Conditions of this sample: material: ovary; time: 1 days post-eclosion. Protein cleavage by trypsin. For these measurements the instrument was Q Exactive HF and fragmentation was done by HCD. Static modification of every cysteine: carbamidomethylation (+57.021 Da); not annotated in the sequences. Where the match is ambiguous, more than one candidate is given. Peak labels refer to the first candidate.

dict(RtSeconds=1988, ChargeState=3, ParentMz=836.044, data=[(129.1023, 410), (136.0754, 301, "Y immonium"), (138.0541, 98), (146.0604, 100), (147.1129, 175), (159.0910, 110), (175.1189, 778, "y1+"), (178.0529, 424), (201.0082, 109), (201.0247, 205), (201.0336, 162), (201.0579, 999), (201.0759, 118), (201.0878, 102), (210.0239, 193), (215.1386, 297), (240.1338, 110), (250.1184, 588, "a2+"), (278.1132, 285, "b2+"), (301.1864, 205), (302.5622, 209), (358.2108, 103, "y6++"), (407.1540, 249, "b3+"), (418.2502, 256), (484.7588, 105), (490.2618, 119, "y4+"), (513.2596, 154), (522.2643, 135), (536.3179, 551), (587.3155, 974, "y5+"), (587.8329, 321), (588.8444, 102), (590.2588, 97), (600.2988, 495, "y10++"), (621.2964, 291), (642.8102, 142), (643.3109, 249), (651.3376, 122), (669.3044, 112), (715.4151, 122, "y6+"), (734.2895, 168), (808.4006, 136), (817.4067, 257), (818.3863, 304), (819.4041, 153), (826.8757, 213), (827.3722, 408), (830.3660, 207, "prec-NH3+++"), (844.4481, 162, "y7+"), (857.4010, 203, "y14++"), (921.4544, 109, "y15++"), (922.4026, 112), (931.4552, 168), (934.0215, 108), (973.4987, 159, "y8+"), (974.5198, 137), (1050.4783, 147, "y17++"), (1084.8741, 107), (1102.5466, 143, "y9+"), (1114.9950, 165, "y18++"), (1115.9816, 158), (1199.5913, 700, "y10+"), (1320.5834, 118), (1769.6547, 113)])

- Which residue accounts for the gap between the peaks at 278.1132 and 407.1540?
  The peaks are 129.0408 apart, matching glutamate (E) with residue mass 129.0426.

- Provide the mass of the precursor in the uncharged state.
  First m/z − 1.00728, then × 3: 2505.110 Da.

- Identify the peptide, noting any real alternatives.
  NYEEEKEEQQPEEEKPSVER (99%)